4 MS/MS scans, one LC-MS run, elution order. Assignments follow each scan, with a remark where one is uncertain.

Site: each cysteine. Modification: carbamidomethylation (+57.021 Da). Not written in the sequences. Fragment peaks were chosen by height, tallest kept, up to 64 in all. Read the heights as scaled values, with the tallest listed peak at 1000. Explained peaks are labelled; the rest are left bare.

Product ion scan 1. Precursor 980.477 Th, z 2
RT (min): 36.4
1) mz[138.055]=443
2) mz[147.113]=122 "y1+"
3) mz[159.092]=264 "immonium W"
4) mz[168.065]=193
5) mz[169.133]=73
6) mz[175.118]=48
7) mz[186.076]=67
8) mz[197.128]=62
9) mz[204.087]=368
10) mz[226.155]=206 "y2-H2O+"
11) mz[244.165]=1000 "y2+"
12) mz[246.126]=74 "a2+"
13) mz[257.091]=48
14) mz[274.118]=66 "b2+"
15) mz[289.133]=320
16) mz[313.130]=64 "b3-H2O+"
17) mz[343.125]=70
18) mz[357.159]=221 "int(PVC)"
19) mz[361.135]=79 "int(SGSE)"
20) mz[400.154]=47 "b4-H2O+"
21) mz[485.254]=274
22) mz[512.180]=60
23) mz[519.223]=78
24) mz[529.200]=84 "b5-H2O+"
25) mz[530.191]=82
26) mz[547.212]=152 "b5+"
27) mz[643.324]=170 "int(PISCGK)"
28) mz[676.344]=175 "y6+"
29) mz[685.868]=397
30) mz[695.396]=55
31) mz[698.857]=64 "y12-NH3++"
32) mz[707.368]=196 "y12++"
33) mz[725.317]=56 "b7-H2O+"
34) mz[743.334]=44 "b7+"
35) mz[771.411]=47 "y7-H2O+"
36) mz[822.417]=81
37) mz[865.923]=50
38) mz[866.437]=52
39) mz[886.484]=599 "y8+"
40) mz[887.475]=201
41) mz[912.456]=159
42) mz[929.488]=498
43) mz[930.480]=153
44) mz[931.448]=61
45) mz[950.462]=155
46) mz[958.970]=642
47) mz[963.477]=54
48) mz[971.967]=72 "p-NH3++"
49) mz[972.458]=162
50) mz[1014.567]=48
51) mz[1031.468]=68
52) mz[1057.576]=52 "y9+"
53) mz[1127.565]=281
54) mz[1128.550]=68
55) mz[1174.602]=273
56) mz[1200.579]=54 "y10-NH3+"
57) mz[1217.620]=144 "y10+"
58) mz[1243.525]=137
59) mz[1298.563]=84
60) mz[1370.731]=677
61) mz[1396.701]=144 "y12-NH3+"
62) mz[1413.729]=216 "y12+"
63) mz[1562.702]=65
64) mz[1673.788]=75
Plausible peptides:
1) WSGSEPVCK[Carbamyl]PISCGKPK | weak, 60%
2) WSGSEPVCKPISCGK[Carbamyl]PK | very weak, 5%
Positional isomers that this scan does not fully resolve.
Precursor neutral mass: 1958.939 Da

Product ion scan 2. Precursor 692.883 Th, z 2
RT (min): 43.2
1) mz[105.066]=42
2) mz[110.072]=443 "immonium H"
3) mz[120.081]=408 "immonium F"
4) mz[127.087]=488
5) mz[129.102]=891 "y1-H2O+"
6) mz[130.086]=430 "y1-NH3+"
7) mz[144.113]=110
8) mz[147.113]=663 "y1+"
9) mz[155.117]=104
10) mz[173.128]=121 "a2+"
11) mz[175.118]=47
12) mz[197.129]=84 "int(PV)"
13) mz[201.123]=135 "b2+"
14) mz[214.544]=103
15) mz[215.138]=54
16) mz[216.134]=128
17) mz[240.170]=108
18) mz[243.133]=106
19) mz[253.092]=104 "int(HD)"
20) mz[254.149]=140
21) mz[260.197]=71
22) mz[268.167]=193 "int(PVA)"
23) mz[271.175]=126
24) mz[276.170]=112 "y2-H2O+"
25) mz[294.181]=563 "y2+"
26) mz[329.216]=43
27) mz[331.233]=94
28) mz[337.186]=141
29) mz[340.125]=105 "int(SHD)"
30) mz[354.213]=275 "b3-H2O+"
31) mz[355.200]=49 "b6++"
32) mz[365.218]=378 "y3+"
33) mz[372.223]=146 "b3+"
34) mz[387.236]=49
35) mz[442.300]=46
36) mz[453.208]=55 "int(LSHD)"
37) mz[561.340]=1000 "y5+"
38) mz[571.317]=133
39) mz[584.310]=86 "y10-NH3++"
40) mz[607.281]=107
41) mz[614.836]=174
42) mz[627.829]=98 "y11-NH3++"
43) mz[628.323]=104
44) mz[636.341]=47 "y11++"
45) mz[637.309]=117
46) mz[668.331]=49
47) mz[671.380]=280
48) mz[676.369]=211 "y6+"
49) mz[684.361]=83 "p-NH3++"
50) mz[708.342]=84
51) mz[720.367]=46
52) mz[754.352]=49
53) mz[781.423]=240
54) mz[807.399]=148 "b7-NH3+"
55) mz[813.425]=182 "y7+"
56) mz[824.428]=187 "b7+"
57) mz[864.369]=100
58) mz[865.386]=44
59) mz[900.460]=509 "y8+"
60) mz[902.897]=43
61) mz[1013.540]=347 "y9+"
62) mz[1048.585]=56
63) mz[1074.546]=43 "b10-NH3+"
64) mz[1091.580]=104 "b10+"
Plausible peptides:
1) ISK[Carbamyl]LSHDPVAFK | strong, 85%
Calculated monoisotopic mass: 1383.7510 Da
Matched intensity: 69%
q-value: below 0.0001
Precursor neutral mass: 1383.751 Da
Order not shown by the fragments: P8-V9

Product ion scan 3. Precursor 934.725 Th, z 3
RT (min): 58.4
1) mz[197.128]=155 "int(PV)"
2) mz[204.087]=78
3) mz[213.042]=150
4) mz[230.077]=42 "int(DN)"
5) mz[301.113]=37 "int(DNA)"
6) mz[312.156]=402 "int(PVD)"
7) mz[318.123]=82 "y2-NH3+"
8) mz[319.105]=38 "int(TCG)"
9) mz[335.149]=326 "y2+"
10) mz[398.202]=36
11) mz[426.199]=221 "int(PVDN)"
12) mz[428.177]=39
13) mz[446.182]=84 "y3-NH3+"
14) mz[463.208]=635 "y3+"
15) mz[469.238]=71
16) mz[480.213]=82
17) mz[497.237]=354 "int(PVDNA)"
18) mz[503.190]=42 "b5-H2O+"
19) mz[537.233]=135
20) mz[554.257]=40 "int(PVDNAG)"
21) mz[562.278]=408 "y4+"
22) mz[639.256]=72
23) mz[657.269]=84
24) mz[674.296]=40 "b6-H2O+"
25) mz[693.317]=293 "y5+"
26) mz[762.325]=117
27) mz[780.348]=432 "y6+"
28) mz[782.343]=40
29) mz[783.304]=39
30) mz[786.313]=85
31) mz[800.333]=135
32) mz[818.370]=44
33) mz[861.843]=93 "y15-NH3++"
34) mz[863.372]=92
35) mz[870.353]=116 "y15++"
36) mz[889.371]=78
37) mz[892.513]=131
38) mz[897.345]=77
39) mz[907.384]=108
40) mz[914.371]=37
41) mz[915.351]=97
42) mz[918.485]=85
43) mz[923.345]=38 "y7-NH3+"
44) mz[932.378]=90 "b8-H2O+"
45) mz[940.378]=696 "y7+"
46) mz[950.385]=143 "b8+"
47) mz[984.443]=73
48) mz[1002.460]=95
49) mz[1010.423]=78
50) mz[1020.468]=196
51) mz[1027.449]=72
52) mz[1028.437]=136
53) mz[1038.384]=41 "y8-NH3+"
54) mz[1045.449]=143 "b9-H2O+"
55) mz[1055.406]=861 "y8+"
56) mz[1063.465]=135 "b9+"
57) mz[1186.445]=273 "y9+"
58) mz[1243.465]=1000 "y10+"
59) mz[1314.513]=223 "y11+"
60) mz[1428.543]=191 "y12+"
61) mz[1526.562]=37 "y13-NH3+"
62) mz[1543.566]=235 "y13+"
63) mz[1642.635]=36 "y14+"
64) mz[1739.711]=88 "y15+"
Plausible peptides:
1) TTCGTK[Carbamyl]EEIPVDNAGMDCSMVQCR | strong, 90%
Calculated monoisotopic mass: 2801.1547 Da
Matched intensity: 76%
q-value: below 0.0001
Precursor neutral mass: 2801.153 Da
Order not shown by the fragments: T1-E8, C23-R24

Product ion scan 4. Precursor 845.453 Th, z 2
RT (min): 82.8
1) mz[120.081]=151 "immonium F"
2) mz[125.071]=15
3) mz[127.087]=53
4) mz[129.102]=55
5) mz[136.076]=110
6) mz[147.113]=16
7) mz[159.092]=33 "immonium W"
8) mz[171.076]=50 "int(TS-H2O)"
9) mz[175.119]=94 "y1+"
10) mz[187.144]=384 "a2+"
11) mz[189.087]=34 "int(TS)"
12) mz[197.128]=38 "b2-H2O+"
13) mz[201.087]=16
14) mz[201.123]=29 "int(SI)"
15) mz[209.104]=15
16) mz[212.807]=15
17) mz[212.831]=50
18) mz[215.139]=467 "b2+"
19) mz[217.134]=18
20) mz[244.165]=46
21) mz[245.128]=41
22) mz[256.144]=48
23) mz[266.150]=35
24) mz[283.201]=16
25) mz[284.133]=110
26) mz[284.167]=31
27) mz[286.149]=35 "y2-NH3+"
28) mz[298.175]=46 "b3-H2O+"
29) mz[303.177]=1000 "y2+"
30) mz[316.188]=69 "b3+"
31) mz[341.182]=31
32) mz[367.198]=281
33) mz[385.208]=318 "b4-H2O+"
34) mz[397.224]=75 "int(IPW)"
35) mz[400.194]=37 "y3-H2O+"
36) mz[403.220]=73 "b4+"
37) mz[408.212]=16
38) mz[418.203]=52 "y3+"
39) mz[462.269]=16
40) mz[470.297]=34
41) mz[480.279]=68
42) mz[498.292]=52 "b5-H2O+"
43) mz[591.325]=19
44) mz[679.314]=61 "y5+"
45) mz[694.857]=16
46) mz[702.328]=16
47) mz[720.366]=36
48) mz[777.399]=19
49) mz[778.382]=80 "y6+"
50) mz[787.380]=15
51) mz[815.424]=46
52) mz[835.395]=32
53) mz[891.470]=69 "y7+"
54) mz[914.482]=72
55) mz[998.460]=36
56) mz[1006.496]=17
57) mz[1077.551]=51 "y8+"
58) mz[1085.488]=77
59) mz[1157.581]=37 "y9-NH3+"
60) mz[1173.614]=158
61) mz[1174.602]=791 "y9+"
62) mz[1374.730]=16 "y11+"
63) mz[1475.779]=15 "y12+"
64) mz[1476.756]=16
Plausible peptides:
1) TITSIPWIVFNN[Deamidated]QR | very strong, 98%
Calculated monoisotopic mass: 1688.8886 Da
Matched intensity: 71%
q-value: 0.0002
Precursor neutral mass: 1688.891 Da
Order not shown by the fragments: T1-I2, F10-N11

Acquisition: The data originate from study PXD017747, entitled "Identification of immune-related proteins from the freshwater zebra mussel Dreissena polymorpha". Material from Dreissena polymorpha was analysed. The study looks for immune proteins of the zebra mussel Dreissena polymorpha by exposing pooled hemolymph ex vivo for 4 h to the protozoan Cryptosporidium parvum or to RNA poly I:C (a virus mimic), against unexposed controls. Hemocytes and plasma were analysed separately by label-free shotgun proteomics, with five replicates per condition and compartment. The proteins were cleaved with trypsin. MS instrument: Q Exactive HF.